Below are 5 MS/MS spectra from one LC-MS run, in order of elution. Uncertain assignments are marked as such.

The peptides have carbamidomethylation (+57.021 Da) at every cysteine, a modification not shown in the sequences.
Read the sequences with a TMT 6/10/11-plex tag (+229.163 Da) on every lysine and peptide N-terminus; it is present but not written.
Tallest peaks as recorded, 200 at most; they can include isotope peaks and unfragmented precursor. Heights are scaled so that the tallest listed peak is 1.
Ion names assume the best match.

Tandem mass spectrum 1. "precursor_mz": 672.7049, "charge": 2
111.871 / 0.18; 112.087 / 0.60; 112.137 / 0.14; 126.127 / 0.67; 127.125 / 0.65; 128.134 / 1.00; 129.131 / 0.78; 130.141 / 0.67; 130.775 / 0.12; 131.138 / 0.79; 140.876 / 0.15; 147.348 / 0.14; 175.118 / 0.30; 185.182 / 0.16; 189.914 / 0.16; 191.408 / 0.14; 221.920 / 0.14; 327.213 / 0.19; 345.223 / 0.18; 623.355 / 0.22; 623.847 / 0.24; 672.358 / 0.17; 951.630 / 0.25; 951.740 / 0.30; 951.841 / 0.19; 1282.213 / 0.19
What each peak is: no assignments
Putative peptide: not identified

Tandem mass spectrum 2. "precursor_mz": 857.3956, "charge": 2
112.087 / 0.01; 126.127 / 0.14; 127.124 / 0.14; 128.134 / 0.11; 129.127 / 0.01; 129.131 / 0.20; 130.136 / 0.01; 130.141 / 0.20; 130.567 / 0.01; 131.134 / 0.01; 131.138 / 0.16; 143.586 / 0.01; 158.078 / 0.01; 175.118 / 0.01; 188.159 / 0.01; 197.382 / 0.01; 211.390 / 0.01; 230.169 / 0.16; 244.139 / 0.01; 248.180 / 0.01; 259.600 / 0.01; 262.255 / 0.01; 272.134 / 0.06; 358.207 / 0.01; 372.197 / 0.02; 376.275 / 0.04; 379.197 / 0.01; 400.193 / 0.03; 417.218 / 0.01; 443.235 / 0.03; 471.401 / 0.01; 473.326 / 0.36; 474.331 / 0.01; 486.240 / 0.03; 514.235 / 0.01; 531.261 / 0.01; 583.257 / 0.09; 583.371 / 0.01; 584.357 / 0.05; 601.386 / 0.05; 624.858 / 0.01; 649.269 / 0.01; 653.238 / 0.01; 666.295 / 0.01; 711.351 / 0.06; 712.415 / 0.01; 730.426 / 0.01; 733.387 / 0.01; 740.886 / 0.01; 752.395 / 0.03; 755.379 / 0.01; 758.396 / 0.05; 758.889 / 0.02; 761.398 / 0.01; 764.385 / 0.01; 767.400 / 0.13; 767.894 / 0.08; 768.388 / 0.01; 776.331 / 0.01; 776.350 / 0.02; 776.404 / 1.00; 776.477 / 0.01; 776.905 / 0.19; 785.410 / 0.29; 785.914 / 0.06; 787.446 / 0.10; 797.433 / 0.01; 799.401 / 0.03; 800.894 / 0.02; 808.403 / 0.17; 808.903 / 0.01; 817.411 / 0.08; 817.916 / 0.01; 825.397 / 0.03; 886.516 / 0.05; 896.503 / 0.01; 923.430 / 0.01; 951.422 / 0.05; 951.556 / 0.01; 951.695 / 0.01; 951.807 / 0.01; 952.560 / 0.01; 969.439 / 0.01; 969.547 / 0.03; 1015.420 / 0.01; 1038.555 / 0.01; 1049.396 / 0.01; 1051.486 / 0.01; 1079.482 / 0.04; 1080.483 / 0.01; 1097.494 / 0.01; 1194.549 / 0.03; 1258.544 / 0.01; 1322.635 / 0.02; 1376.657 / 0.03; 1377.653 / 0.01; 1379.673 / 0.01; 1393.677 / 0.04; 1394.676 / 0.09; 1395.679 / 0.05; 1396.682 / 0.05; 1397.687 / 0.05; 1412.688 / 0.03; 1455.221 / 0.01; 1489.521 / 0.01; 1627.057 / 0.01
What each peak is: no assignments
Putative peptide: none found

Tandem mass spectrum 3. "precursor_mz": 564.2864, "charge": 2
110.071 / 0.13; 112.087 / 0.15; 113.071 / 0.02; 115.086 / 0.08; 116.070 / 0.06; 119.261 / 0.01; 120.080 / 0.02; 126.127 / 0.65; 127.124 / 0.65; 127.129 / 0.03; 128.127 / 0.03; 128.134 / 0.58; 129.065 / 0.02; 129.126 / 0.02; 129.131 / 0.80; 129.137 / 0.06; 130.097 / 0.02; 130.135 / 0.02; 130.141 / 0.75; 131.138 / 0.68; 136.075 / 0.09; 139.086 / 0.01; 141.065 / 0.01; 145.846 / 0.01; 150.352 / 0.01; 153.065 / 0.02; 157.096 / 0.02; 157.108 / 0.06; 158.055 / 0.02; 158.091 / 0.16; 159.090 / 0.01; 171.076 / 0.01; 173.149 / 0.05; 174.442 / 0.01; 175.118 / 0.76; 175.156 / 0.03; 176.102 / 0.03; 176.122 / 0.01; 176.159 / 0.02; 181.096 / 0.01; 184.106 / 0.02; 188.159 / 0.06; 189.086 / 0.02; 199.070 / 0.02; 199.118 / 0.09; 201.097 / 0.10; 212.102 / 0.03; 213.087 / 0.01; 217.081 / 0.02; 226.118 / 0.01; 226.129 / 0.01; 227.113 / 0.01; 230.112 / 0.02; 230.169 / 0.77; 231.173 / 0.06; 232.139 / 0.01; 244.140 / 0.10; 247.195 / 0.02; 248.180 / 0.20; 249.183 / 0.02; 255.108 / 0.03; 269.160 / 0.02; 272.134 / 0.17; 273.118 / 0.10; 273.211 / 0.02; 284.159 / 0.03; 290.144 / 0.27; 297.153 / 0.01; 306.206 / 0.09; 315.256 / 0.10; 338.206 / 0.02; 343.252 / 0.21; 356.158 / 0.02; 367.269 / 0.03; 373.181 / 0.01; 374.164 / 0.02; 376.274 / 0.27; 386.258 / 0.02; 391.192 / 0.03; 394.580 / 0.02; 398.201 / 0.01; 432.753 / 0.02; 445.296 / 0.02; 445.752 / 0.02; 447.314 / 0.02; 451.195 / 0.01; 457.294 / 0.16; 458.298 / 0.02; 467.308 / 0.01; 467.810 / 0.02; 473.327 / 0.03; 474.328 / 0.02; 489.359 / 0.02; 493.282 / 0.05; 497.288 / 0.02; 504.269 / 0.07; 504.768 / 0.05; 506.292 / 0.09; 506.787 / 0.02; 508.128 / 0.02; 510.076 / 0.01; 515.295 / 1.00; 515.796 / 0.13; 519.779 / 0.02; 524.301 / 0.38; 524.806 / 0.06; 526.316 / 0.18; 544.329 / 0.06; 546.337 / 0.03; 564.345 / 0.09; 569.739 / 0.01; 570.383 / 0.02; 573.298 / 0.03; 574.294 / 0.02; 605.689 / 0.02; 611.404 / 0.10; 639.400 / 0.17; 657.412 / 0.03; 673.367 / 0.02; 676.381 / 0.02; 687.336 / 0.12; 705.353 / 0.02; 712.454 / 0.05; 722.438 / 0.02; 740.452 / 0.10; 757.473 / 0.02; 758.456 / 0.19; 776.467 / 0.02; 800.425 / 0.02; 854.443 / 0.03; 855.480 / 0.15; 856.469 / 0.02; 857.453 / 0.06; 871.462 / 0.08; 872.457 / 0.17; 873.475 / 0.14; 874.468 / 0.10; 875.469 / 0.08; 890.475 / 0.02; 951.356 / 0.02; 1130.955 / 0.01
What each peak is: 175.118 -> y1 +R, 290.144 -> y2 +D, 391.192 -> y3 +T, 504.269 -> y4 +L, 343.252 -> b1 +I, 457.294 -> b2 +N, 157.108 -> y1-H2O, 158.091 -> y1-NH3, 272.134 -> y2-H2O, 273.118 -> y2-NH3, 373.181 -> y3-H2O, 374.164 -> y3-NH3, 573.298 -> y5-H3PO4, 687.336 -> y6-H3PO4, 526.316 -> b3-H3PO4, 639.400 -> b4-H3PO4, 740.452 -> b5-H3PO4, 855.480 -> b6-H3PO4, 315.256 -> a1, 515.295 -> prec-H3PO4(2+), 189.086 -> internal-TD-CO, 199.070 -> internal-TD-H2O, 217.081 -> internal-TD, 112.087 -> immonium R-NH3, 230.169 -> intact tag, 126.127 -> tag reporter, 127.124 -> tag reporter, 127.129 -> tag reporter, 128.127 -> tag reporter, 128.134 -> tag reporter, 129.126 -> tag reporter, 129.131 -> tag reporter, 129.137 -> tag reporter, 130.135 -> tag reporter, 130.141 -> tag reporter, 131.138 -> tag reporter, 176.122 -> y1 iso1, 231.173 -> intact tag iso1, 458.298 -> b2 iso1, 515.796 -> prec-H3PO4(2+) iso1
Putative peptide: INS(ph)LTDR
Match confidence: 85%
Elemental formula: C41[13C]4H80N12[15N]O18P; Precursor mass error: -0.4 ppm; From protein: Carbonic anhydrase (Cah6, Q6S7R9)

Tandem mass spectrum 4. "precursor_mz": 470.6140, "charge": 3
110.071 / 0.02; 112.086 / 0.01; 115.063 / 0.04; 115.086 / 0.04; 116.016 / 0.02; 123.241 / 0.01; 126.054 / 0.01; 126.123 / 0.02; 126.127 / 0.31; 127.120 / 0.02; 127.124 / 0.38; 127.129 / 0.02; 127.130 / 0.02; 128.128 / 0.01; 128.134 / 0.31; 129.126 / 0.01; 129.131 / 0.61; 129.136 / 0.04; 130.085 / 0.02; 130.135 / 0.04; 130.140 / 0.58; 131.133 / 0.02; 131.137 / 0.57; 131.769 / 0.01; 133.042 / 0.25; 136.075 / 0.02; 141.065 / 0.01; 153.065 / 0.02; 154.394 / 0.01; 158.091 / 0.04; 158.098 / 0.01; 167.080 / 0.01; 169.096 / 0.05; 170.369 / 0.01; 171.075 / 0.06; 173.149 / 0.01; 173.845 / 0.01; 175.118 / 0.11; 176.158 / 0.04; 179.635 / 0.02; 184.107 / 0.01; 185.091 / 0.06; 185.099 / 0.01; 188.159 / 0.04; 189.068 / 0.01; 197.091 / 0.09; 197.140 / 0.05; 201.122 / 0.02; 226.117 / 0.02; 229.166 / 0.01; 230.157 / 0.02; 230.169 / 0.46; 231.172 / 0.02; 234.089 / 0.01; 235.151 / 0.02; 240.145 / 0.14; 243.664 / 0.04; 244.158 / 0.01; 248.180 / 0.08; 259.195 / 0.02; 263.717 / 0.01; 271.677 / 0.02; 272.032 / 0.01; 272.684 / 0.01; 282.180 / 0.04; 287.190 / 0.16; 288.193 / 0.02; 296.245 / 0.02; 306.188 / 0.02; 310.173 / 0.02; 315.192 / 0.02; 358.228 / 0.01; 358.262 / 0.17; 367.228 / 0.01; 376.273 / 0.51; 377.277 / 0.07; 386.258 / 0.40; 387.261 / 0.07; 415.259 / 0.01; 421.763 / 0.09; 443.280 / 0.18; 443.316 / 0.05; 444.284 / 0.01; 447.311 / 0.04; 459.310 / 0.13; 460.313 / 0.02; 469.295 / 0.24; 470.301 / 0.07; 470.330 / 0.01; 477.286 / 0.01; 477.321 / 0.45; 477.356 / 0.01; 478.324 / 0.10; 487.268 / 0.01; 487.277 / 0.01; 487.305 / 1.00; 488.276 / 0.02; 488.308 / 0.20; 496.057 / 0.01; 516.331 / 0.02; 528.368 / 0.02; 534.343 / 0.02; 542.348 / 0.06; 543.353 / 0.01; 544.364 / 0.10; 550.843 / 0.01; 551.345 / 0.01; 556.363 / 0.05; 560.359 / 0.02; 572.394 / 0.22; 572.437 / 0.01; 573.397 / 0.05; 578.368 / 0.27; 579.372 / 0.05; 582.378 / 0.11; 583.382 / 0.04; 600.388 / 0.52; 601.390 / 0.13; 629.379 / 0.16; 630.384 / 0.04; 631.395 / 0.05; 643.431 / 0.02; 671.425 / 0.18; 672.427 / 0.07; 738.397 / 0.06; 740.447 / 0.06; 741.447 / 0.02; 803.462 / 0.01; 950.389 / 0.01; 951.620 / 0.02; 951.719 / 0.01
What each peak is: 376.273 -> y1 +K, 477.321 -> y2 +T, 578.368 -> y3 +T, 738.397 -> y4 +C, 287.190 -> b1 +G, 386.258 -> b2 +V, 487.305 -> b3 +T, 600.388 -> b4 +I, 671.425 -> b5 +A, 230.157 -> y2-H2O(2+), 560.359 -> y3-H2O, 582.378 -> b4-H2O, 259.195 -> a1, 358.262 -> a2, 459.310 -> a3, 572.394 -> a4, 643.431 -> a5, 201.122 -> internal-VT, 133.042 -> immonium C(cam), 230.169 -> intact tag, 126.123 -> tag reporter, 126.127 -> tag reporter, 127.120 -> tag reporter, 127.124 -> tag reporter, 127.129 -> tag reporter, 127.130 -> tag reporter, 128.128 -> tag reporter, 128.134 -> tag reporter, 129.126 -> tag reporter, 129.131 -> tag reporter, 129.136 -> tag reporter, 130.135 -> tag reporter, 130.140 -> tag reporter, 131.133 -> tag reporter, 131.137 -> tag reporter, 231.172 -> intact tag iso1, 288.193 -> b1 iso1, 377.277 -> y1 iso1, 387.261 -> b2 iso1, 460.313 -> a3 iso1, 478.324 -> y2 iso1, 488.308 -> b3 iso1, 573.397 -> a4 iso1, 579.372 -> y3 iso1, 583.382 -> b4-H2O iso1, 601.390 -> b4 iso1, 672.427 -> b5 iso1
Putative peptide: GVTIACTTK as its M+1 isotope
Match confidence: 90%
Elemental formula: C55[13C]8H111N13[15N]2O18S

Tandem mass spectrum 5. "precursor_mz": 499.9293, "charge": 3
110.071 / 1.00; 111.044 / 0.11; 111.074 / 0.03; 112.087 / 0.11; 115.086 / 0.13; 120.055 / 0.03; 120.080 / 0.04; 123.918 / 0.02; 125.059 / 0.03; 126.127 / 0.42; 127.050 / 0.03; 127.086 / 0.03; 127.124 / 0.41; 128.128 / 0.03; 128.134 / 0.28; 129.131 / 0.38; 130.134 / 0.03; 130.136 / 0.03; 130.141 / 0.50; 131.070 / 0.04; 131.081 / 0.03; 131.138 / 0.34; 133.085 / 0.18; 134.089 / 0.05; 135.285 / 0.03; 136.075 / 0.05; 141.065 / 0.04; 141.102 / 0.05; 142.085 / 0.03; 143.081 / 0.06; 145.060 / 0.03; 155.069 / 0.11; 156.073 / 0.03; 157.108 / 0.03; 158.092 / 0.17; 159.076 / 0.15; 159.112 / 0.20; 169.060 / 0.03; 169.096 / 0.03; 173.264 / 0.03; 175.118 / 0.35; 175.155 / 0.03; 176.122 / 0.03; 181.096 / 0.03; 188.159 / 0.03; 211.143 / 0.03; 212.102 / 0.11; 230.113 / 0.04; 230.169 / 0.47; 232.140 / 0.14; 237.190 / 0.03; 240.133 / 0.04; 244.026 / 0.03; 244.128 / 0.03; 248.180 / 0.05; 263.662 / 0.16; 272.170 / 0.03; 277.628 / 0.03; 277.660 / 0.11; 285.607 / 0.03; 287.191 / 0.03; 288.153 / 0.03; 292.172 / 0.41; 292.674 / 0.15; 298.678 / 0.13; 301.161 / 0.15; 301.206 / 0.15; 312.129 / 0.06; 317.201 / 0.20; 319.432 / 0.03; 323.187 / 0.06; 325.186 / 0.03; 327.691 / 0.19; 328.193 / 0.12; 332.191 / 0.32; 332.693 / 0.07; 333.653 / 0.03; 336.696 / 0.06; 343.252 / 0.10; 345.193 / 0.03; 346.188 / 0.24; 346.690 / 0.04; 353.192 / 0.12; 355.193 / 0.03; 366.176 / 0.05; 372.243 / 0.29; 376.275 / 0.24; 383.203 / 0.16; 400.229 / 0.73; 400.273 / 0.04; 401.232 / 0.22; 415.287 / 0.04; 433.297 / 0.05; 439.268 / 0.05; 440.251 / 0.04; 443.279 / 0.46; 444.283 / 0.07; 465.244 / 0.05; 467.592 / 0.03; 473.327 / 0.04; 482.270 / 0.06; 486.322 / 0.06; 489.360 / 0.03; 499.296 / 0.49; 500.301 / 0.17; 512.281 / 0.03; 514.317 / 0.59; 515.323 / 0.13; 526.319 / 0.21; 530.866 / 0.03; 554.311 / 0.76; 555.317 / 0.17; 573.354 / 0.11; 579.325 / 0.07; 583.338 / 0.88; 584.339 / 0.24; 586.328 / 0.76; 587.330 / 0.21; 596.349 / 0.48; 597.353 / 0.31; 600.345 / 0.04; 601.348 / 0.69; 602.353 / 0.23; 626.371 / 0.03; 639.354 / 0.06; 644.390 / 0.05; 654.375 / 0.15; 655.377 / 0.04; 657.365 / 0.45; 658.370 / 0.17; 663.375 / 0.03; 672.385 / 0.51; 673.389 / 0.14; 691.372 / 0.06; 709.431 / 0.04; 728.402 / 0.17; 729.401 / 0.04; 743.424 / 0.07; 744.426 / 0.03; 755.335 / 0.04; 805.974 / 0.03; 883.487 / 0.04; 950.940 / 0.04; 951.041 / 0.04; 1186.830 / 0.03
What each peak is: 175.118 -> y1 +R, 232.140 -> y2 +G, 755.335 -> y7, 301.206 -> b1 +A, 372.243 -> b2 +A, 443.279 -> b3 +A, 514.317 -> b4 +A, 601.348 -> b5 +S, 672.385 -> b6 +A, 743.424 -> b7 +A, 157.108 -> y1-H2O, 158.092 -> y1-NH3, 301.161 -> y3-H3PO4, 400.229 -> y4-H3PO4, 586.328 -> y6-H3PO4, 333.653 -> y6-H2O(2+), 657.365 -> y7-H3PO4, 728.402 -> y8-H3PO4, 583.338 -> b5-H2O, 654.375 -> b6-H2O, 883.487 -> b9-H2O, 415.287 -> a3, 486.322 -> a4, 573.354 -> a5, 644.390 -> a6, 115.086 -> internal-AA-CO, 131.081 -> internal-AS-CO, 141.065 -> internal-AS-H2O, 143.081 -> internal-AA, 159.076 -> internal-AS, 212.102 -> internal-AAS-H2O, 230.113 -> internal-AAS, 112.087 -> immonium R-NH3, 230.169 -> intact tag, 126.127 -> tag reporter, 127.124 -> tag reporter, 128.128 -> tag reporter, 128.134 -> tag reporter, 129.131 -> tag reporter, 130.134 -> tag reporter, 130.136 -> tag reporter, 130.141 -> tag reporter, 131.138 -> tag reporter, 176.122 -> y1 iso1, 401.232 -> y4-H3PO4 iso1, 444.283 -> b3 iso1, 515.323 -> b4 iso1, 584.339 -> b5-H2O iso1, 587.330 -> y6-H3PO4 iso1, 602.353 -> b5 iso1, 655.377 -> b6-H2O iso1, 658.370 -> y7-H3PO4 iso1, 673.389 -> b6 iso1, 729.401 -> y8-H3PO4 iso1, 744.426 -> b7 iso1
Putative peptide: AAAASAAASVVS(ph)GR
Match confidence: 90%
Elemental formula: C56[13C]4H106N18[15N]O23P; Precursor mass error: +7.3 ppm; From protein: PLAT domain-containing protein (CHLRE_03g166800v5, A0A2K3DWS6)

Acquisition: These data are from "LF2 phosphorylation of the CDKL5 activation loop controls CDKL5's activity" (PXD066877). The sample analysed here came from Chlamydomonas reinhardtii. Experimental condition: method: TMT 6-plex, Q Exactive Plus. Digestion protease: trypsin. Fragmentation method: HCD.